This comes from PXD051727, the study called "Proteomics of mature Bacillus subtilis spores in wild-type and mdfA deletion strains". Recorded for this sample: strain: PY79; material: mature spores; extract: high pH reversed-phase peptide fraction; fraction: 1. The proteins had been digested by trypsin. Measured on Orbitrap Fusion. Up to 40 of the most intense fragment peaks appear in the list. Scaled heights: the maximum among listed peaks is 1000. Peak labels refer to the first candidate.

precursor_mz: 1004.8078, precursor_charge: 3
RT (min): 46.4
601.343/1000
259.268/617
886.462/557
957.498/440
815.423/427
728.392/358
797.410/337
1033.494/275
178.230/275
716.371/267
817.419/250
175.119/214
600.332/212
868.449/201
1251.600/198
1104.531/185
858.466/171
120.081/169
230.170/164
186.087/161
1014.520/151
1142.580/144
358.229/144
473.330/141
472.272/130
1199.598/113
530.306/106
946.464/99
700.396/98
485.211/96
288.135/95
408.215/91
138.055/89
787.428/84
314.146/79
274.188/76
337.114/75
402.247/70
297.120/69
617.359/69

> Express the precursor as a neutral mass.
Mass (neutral) 3011.402 Da, computed as (m/z − 1.00728) × 3.

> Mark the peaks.
175.119 is y1 +R | 274.188 is y2 +V | 402.247 is y3 +Q | 530.306 is y4 +Q | 601.343 is y5 +A | 716.371 is y6 +D | 817.419 is y7 +T | 946.464 is y8 +E | 1033.494 is y9 +S | 1104.531 is y10 +A | 1251.600 is y11 +F | 358.229 is b1 +(+229.16)-Q | 472.272 is b2 +N | 600.332 is b3 +Q | 728.392 is b4 +Q | 815.423 is b5 +S | 886.462 is b6 +A | 957.498 is b7 +A | 1014.520 is b8 +G | 1142.580 is b9 +Q | 1199.598 is b10 +G | 797.410 is b5-H2O | 868.449 is b6-H2O | 700.396 is a4 | 787.428 is a5 | 858.466 is a6 | 186.087 is int GQ | 314.146 is int QGQ | 120.081 is F immonium | 230.170 is intact tag

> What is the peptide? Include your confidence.
- (+229.16)-QNQQSAAGQGQFGTEFASETDAQQVR 99%